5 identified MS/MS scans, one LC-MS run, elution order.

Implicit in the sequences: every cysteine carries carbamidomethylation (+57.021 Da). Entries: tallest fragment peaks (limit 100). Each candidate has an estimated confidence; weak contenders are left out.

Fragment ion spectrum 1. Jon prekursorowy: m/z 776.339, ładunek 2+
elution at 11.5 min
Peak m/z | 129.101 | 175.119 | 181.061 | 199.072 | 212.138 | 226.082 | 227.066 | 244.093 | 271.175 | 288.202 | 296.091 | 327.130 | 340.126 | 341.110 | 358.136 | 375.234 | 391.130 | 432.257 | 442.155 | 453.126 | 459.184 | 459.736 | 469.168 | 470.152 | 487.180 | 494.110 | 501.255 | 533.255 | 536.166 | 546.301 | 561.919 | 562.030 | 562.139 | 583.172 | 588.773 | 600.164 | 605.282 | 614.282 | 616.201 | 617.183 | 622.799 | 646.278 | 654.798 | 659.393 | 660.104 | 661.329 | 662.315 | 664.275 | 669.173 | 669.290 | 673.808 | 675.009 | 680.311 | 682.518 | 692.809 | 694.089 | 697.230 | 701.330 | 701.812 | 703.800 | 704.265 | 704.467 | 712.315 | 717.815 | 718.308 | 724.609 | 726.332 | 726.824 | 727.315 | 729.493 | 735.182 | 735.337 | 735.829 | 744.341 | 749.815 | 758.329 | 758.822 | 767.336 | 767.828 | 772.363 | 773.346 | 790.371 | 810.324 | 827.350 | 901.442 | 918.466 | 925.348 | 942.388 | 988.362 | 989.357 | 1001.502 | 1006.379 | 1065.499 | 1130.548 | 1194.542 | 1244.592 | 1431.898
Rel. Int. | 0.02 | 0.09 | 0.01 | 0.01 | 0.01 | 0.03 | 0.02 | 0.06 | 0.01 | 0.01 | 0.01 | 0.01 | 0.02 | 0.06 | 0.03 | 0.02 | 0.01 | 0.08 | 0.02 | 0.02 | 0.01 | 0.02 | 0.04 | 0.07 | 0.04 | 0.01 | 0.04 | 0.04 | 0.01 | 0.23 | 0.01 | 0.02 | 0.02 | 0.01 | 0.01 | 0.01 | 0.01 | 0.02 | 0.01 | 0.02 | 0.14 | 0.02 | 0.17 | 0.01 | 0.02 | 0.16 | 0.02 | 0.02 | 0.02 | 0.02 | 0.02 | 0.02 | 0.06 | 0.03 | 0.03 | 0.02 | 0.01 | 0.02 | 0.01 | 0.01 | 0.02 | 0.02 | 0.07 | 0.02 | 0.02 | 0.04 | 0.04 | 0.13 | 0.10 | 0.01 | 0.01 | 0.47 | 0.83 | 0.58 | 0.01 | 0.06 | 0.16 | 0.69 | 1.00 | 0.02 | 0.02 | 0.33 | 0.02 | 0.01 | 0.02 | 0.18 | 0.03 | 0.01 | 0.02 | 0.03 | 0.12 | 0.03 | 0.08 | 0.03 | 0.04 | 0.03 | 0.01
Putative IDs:
1. QDNEM[+15.9949]KEDNGSIR: very strong, 99%
Share of listed intensity explained: 66%; From protein: AB hydrolase-1 domain-containing protein (KIW84_052192, A0A9D4WPN5); Species: Pisum sativum
Peak assignments:
* 175.119 = y(1)
* 226.082 = b(2)-H2O
* 227.066 = b(2)-NH3
* 244.093 = b(2)
* 271.175 = y(2)-NH3
* 288.202 = y(2)
* 340.126 = b(3)-H2O
* 341.110 = b(3)-NH3
* 358.136 = b(3)
* 375.234 = y(3)
* 391.130 = NEM[+15.9949] internal
* 432.257 = y(4)
* 459.184 = a(4)
* 459.736 = y(8)++
* 469.168 = b(4)-H2O
* 470.152 = b(4)-NH3
* 487.180 = b(4)
* 501.255 = y(9)-CH4SO++
* 533.255 = y(9)++
* 546.301 = y(5)
* 588.773 = y(10)-H2O++
* 616.201 = b(5)-H2O
* 617.183 = b(5)-NH3
* 622.799 = y(11)-CH4SO++
* 646.278 = y(11)-NH3++
* 654.798 = y(11)++
* 661.329 = y(6)
* 680.311 = y(12)-CH4SO++
* 703.800 = y(12)-NH3++
* 712.315 = y(12)++
* 744.341 = p-CH4SO++
* 767.336 = p-H2O++
* 767.828 = p-NH3++
* 772.363 = y(7)-H2O
* 773.346 = y(7)-NH3
* 790.371 = y(7)
* 827.350 = b(7)-CH4SO
* 901.442 = y(8)-NH3
* 918.466 = y(8)
* 942.388 = b(8)-CH4SO
* 988.362 = b(8)-H2O
* 989.357 = b(8)-NH3
* 1001.502 = y(9)-CH4SO
* 1006.379 = b(8)
* 1065.499 = y(9)
* 1130.548 = y(10)-CH4SO
* 1194.542 = y(10)
* 1244.592 = y(11)-CH4SO

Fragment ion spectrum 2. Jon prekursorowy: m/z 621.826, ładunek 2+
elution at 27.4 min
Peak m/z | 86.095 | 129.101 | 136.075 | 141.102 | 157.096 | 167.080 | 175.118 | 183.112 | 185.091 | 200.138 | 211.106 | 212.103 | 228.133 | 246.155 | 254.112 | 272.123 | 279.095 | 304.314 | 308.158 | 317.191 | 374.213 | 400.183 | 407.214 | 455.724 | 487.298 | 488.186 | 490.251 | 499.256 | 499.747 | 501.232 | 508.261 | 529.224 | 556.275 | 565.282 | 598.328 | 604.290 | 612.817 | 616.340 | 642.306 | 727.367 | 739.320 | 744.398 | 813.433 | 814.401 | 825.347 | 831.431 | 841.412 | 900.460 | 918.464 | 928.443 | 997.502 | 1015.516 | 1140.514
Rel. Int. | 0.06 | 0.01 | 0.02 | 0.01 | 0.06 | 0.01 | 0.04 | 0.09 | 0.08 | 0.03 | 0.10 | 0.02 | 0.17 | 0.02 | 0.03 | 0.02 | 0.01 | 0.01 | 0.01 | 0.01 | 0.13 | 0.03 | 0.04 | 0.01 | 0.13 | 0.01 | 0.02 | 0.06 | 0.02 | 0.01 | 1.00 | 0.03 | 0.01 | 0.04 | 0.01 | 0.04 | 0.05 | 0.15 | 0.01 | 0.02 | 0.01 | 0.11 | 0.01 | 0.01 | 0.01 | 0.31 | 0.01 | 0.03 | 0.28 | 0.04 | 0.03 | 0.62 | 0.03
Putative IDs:
1. LNPSSQELGAAR: very strong, 99%
Share of listed intensity explained: 90%
Peak assignments:
* 86.095 = Imm-L/I
* 157.096 = PS-CO internal
* 167.080 = PS-H2O internal
* 175.118 = y(1)
* 185.091 = PS internal
* 200.138 = a(2)
* 211.106 = b(2)-NH3
* 212.103 = NP internal
* 228.133 = b(2)
* 246.155 = y(2)
* 254.112 = PSS-H2O internal
* 272.123 = PSS internal
* 308.158 = b(3)-NH3
* 317.191 = y(3)
* 374.213 = y(4)
* 400.183 = PSSQ internal
* 407.214 = y(8)-H2O++
* 487.298 = y(5)
* 499.747 = y(10)-NH3++
* 508.261 = y(10)++
* 529.224 = PSSQE internal
* 556.275 = y(11)-H2O++
* 565.282 = y(11)++
* 598.328 = y(6)-H2O
* 612.817 = p-H2O++
* 616.340 = y(6)
* 642.306 = PSSQEL internal
* 727.367 = y(7)-NH3
* 739.320 = b(7)-NH3
* 744.398 = y(7)
* 814.401 = y(8)-NH3
* 831.431 = y(8)
* 900.460 = y(9)-H2O
* 918.464 = y(9)
* 997.502 = b(10)
* 1015.516 = y(10)

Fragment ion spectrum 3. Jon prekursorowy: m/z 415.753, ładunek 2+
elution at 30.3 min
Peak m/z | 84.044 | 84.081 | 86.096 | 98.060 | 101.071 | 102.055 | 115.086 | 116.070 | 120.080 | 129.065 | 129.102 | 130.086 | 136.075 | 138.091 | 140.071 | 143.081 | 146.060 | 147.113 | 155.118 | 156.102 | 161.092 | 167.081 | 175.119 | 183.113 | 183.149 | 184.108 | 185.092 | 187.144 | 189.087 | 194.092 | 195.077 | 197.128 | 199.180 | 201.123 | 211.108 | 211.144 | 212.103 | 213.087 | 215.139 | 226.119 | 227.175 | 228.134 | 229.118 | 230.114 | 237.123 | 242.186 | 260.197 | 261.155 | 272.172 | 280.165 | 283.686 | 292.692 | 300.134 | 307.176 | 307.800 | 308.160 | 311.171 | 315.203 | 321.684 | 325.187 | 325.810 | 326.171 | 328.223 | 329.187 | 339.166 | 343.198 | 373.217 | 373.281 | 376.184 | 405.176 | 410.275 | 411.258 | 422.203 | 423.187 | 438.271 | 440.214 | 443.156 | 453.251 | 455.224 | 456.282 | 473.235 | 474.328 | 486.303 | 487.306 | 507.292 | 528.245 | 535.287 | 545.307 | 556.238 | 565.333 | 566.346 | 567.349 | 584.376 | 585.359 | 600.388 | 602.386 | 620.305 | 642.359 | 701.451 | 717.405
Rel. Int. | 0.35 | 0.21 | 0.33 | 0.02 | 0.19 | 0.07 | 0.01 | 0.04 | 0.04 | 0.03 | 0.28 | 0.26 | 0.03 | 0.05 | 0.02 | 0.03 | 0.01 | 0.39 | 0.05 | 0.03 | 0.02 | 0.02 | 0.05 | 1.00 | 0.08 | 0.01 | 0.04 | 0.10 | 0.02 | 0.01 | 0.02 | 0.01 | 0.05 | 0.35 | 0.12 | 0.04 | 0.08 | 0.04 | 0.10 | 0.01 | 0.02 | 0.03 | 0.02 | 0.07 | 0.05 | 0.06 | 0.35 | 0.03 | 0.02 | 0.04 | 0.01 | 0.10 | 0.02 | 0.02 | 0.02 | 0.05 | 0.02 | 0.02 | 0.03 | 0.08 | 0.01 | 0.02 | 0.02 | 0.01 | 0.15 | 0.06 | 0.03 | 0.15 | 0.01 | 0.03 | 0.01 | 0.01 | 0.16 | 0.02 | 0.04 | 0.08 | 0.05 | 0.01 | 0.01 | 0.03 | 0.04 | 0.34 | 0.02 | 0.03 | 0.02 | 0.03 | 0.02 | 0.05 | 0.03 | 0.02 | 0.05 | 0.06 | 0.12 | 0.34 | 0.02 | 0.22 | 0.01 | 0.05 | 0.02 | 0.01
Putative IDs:
1. EVQTLLK: very strong, 99%
Share of listed intensity explained: 63%; From protein: ATP-dependent zinc metalloprotease FTSH 9 (KIW84_054568, A0A9D4WTE8); Species: Pisum sativum
Peak assignments:
* 84.044 = Imm-E-H2O
* 84.081 = Imm-K-NH3
* 86.096 = Imm-L/I
* 101.071 = Imm-Q
* 102.055 = a(1)
* 129.102 = y(1)-H2O
* 130.086 = y(1)-NH3
* 147.113 = y(1)
* 187.144 = TL-CO internal
* 197.128 = TL-H2O internal
* 199.180 = LL-CO internal
* 201.123 = a(2)
* 211.108 = b(2)-H2O
* 212.103 = QT-H2O internal
* 215.139 = TL internal
* 227.175 = LL internal
* 228.134 = VQ internal
* 229.118 = b(2)
* 230.114 = QT internal
* 242.186 = y(2)-H2O
* 260.197 = y(2)
* 292.692 = y(5)-H2O++
* 325.187 = QTL-H2O internal
* 328.223 = TLL internal
* 339.166 = b(3)-H2O
* 343.198 = QTL internal
* 373.281 = y(3)
* 440.214 = b(4)-H2O
* 456.282 = QTLL internal
* 474.328 = y(4)
* 584.376 = y(5)-H2O
* 585.359 = y(5)-NH3
* 602.386 = y(5)
* 701.451 = y(6)

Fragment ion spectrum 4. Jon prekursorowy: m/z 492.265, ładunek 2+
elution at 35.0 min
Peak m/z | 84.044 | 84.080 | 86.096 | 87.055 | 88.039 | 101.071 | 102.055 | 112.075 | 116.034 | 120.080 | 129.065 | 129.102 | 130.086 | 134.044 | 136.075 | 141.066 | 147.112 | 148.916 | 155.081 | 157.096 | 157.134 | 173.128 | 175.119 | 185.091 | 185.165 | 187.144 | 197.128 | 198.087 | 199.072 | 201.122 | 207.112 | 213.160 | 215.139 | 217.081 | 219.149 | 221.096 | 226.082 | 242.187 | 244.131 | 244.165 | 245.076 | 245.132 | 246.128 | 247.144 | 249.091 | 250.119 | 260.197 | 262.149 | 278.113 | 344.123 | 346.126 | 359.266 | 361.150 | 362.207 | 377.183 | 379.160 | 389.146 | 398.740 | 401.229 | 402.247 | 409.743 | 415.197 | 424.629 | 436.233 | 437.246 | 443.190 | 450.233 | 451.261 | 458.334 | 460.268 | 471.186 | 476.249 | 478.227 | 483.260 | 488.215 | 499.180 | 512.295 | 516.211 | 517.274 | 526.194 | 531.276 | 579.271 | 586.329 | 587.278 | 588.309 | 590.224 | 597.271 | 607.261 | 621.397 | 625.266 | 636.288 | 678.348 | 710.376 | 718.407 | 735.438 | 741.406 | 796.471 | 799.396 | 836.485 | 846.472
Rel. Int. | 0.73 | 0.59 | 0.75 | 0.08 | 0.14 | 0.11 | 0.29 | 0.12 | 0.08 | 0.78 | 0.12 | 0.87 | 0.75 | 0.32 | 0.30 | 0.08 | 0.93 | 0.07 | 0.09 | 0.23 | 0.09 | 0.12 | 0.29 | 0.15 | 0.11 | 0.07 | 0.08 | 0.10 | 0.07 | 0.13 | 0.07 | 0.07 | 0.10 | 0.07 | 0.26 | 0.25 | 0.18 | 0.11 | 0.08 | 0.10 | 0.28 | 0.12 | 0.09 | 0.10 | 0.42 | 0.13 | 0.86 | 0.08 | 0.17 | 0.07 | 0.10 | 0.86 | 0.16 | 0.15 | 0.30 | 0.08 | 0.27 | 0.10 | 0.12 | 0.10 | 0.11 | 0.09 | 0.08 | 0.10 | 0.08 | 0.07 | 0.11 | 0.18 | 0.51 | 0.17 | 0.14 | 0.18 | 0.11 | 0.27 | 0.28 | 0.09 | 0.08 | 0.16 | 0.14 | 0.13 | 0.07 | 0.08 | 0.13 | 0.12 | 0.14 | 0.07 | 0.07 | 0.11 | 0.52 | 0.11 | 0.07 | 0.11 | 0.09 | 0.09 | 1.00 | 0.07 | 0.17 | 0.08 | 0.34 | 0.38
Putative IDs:
1. M[+15.9949]TNYVVLK: very strong, 99%
Share of listed intensity explained: 53%; From protein: DUF155 domain-containing protein (KIW84_062478, A0A9D4W5Z6); Species: Pisum sativum
Peak assignments:
* 84.080 = Imm-K-NH3
* 86.096 = Imm-L/I
* 87.055 = Imm-N
* 129.102 = y(1)-H2O
* 130.086 = y(1)-NH3
* 136.075 = Imm-Y
* 147.112 = y(1)
* 185.091 = b(2)-CH4SO
* 221.096 = a(2)
* 242.187 = y(2)-H2O
* 249.091 = b(2)
* 260.197 = y(2)
* 359.266 = y(3)
* 361.150 = TNY-H2O internal
* 362.207 = YVV internal
* 377.183 = NYV internal
* 379.160 = TNY internal
* 409.743 = y(7)-H2O++
* 458.334 = y(4)
* 460.268 = p-CH4SO++
* 476.249 = NYVV internal
* 478.227 = TNYV internal
* 483.260 = p-H2O++
* 526.194 = b(4)
* 597.271 = a(5)
* 607.261 = b(5)-H2O
* 621.397 = y(5)
* 625.266 = b(5)
* 718.407 = y(6)-NH3
* 735.438 = y(6)
* 836.485 = y(7)

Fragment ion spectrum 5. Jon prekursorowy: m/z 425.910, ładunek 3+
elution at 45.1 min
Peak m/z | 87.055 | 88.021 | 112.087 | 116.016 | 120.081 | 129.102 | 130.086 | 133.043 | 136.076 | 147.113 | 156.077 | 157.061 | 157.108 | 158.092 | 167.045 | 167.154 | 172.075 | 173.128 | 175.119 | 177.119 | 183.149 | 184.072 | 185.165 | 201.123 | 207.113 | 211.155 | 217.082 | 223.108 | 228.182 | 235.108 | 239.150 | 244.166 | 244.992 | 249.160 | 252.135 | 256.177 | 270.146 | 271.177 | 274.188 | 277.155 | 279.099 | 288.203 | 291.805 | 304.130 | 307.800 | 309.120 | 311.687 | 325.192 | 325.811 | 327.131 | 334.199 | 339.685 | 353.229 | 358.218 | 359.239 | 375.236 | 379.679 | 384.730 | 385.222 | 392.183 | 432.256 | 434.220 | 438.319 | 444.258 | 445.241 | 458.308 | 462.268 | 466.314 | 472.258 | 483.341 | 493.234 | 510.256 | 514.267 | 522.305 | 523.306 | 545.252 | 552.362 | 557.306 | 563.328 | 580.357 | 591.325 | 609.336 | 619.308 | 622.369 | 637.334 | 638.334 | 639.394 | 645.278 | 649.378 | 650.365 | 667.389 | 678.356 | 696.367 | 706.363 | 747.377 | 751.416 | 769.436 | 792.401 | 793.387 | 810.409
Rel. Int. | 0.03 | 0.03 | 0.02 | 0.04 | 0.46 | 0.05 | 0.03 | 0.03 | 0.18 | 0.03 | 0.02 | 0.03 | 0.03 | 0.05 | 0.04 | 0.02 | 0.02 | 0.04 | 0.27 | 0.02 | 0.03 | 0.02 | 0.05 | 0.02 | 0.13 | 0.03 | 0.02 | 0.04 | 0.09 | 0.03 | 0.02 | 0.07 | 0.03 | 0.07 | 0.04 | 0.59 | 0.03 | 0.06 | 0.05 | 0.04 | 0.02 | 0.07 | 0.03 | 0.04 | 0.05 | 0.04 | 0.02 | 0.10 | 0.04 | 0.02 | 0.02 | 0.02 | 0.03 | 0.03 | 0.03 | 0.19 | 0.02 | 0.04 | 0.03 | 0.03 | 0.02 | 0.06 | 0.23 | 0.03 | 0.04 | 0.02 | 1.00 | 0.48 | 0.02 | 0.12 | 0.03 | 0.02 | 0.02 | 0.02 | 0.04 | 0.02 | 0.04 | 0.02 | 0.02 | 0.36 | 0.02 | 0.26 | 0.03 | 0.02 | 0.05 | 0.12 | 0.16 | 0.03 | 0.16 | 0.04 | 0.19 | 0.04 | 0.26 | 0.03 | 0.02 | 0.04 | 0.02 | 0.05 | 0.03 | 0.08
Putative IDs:
1. RVPLNSFSSIR: very strong, 99%
Share of listed intensity explained: 72%
Peak assignments:
* 87.055 = Imm-N
* 112.087 = Imm-R-NH3
* 120.081 = b(2)-NH3++
* 157.108 = y(1)-H2O
* 158.092 = y(1)-NH3
* 173.128 = SI-CO internal
* 175.119 = y(1)
* 177.119 = b(3)++
* 201.123 = SI internal
* 207.113 = SF-CO internal
* 228.182 = a(2)
* 235.108 = SF internal
* 239.150 = b(2)-NH3
* 256.177 = b(2)
* 271.177 = y(2)-NH3
* 288.203 = y(2)
* 325.192 = b(6)-H2O++
* 334.199 = b(6)++
* 339.685 = y(6)-H2O++
* 353.229 = b(3)
* 375.236 = y(3)
* 438.319 = a(4)
* 444.258 = y(4)-H2O
* 445.241 = y(4)-NH3
* 462.268 = y(4)
* 466.314 = b(4)
* 552.362 = a(5)
* 563.328 = b(5)-NH3
* 580.357 = b(5)
* 591.325 = y(5)-H2O
* 609.336 = y(5)
* 639.394 = a(6)
* 649.378 = b(6)-H2O
* 650.365 = b(6)-NH3
* 667.389 = b(6)
* 678.356 = y(6)-H2O
* 696.367 = y(6)
* 792.401 = y(7)-H2O
* 793.387 = y(7)-NH3
* 810.409 = y(7)

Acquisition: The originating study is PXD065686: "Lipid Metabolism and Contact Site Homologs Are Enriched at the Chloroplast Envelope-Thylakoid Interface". Organism(s): Lathyrus oleraceus. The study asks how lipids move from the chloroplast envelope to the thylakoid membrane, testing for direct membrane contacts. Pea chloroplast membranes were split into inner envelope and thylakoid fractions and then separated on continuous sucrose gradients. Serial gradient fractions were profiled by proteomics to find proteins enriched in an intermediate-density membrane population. Protein cleavage by trypsin. Spectrometer: Orbitrap Eclipse.